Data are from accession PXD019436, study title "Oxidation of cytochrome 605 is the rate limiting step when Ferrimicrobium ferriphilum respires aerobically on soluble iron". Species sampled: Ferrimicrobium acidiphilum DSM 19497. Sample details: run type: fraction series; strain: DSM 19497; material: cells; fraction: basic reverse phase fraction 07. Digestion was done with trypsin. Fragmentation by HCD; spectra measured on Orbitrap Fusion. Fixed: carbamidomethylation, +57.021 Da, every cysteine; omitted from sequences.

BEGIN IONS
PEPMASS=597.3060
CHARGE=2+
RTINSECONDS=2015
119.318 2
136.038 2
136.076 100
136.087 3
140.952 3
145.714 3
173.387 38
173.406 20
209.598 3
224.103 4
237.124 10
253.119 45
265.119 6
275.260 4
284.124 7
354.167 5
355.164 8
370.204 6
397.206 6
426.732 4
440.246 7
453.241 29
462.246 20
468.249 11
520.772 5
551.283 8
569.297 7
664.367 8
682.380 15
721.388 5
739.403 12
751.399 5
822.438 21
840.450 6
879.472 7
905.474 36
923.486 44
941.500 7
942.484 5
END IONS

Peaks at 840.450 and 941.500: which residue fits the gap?
gap=101.050; residue=threonine (T); residue mass=101.048

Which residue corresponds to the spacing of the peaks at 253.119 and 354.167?
The interval measures 101.048 and matches threonine (T), residue mass 101.048.

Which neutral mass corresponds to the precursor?
The neutral mass is 1192.597 Da, from (m/z − 1.00728) × 2.

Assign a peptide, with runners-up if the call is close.
1. APADITIGTTYA: 0.99

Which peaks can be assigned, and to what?
- imm. Y, 136.08
- int. TY-CO, 237.12
- y2, 253.12
- int. TY, 265.12
- int. PAD, 284.12
- y3, 354.17
- b4, 355.16
- b5, 468.25
- b6-H2O, 551.28
- b6, 569.30
- b7-H2O, 664.37
- b7, 682.38
- b8-H2O, 721.39
- b8, 739.40
- b9-H2O, 822.44
- b9, 840.45
- b10-H2O, 923.49
- b10, 941.50

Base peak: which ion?
The ion observed at m/z 136.076 is imm. Y. It represents the immonium ion of tyrosine.

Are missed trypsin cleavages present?
No, none.

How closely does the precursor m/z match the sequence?
Calculated m/z 597.3061 implies an error of -0.1 ppm.

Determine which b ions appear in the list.
b4, b5, b6, b7, b8, b9 and b10.